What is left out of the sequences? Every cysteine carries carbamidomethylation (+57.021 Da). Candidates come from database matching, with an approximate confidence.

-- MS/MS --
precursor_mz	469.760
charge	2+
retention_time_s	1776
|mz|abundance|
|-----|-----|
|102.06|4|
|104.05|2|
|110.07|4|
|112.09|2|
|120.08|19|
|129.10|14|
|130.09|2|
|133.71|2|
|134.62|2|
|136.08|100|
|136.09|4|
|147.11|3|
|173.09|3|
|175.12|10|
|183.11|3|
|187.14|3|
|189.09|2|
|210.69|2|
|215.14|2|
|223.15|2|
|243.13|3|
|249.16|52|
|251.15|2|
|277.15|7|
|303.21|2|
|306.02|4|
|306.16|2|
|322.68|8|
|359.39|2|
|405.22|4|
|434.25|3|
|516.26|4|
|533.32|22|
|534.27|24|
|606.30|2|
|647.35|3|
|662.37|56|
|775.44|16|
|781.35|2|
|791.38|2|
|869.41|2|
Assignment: YLEVMRK (near certain)
Formula: C42H71N11O11S; Theoretical neutral mass: 937.5055 Da; Matched intensity: 74%; Bonds covered: 6 of 6; Stretches of unproven order: none
Assigned peaks:
ion	m/z
imm E	102.06
imm M	104.05
imm R-NH3	112.09
y1-H2O+	129.10
y1-NH3+	130.09
imm Y	136.08
y1+	147.11
int. LE-CO	215.14
int. LE	243.13
a2+	249.16
b2+	277.15
y2+	303.21
y5-H2O++	322.68
y3+	434.25
int. EVMR	516.26
y4+	533.32
y5+	662.37
y6+	775.44

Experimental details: Material from Homo sapiens was analysed. Conditions of this sample: run type: fraction series; material: kidney cortex biopsy, pooled; fraction: gel slice 16. The protease used was trypsin. Which instrument? Q Exactive HF.